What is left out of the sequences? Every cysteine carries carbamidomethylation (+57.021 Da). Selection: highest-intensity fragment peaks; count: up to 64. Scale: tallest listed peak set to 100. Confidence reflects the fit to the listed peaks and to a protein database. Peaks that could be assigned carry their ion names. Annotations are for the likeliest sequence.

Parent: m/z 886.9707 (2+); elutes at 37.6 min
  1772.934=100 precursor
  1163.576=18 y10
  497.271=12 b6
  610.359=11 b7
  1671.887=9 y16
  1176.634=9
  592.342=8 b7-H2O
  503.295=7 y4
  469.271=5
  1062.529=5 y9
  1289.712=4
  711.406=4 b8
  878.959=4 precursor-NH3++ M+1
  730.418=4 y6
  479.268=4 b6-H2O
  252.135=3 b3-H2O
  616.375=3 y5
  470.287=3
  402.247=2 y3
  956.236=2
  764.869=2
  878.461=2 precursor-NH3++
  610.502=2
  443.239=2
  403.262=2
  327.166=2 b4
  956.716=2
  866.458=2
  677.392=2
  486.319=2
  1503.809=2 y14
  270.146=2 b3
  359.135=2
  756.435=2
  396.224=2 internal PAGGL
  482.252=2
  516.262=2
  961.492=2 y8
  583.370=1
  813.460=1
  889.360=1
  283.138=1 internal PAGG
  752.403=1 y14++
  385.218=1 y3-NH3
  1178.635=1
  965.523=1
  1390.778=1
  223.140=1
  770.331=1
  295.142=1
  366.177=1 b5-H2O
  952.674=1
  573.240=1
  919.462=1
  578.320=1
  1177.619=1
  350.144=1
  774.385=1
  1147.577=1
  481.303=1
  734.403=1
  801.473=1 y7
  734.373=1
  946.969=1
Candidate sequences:
  TPAGGLITTCANLTNLR, 0.99
Chemical formula: C74H129N23O25S | Calculated monoisotopic mass: 1771.9251 Da | Error: +1.0 ppm | Backbone bonds with an ion: 12 of 16 | Taxon: Caulobacter vibrioides | Neutral mass: 1771.927 Da | Order not fixed by the main ion series: P2-A3, G5-L6, N15-R17

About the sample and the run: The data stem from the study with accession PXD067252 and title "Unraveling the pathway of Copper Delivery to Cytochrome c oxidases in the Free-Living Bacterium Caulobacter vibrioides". The sample derives from Caulobacter vibrioides NA1000. Sample details: strain: NA1000; material: whole cells. Digestion was done with trypsin. Spectra were acquired on timsTOF Pro.